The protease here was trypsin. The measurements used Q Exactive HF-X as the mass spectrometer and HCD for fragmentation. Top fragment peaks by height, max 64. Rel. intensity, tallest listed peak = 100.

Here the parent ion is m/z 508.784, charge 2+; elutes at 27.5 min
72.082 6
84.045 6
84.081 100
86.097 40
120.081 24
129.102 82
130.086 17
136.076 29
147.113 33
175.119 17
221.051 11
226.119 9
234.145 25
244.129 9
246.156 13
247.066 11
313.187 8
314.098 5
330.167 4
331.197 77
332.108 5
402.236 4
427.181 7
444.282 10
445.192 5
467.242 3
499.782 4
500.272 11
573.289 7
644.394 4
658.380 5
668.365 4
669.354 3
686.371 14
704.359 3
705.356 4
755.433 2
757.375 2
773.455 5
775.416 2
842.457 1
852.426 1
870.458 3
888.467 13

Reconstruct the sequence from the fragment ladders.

The precursor ion at m/z 508.784 carries charge 2+, so its neutral mass is 1015.553 Da.

Starting from water plus a proton (19.018), the y series reads from the C-terminus:
y1 147.113: +128.095 = K
y2 234.145: +87.032 = S
y3 331.197: +97.052 = P
y4 444.282: +113.085 = L/I
y6 644.394: +200.112 = a gap, perhaps L/I + S, or T + V
y8 888.467: +244.073 = a gap, perhaps D + E, or M(+15.99) + P
Step from the final y ion to the whole peptide (MH+): 128.09 = K

In the b series, reading runs from the N-terminus and begins at a proton (1.007):
b2 244.129: +243.122 = a gap, perhaps D + K, or R + S
b 573.289: +329.160 = an unresolved gap
b 686.371: +113.082 = L/I
b 870.458: +184.087 = a gap, perhaps P + S
Remaining mass between the last b ion and MH+ - H2O: 128.09 = K

Joining the ladders at b 244.129 and y 888.467: 115.03 = D
Joining the ladders at b 244.129 and y 644.394: 129.04 = E

So far the sequence reads KDE<gap 200.112>LPSK, with masses in place of the unread parts. Leu and Ile weigh the same, so both are written L.

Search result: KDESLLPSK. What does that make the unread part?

- SL: calculated 200.116, observed 200.112
The peptide's calculated mass is 1015.555 Da.

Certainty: 99%
Peak assignments:
- y(1), 147.113
- y(2), 234.145
- y(3), 331.197
- y(4), 444.282
- y(6), 644.394
- y(8), 888.467
- b(2), 244.129
- b(5), 573.289
- b(6), 686.371
- b(8), 870.458
- y(1)-H2O, 129.102
- y(1)-NH3, 130.086
- y(3)-H2O, 313.187
- y(7)-H2O, 755.433
- b(2)-H2O, 226.119
- b(6)-H2O, 668.365
- a(6), 658.380
- a(8), 842.457
- precursor-H2O++, 499.782
- precursor-NH3++, 500.272
- int DES-H2O, 314.098
- int ESL, 330.167
- int DES, 332.108
- int DESL, 445.192
- immonium E-H2O, 84.045
- immonium K-NH3, 84.081
- immonium L/I, 86.097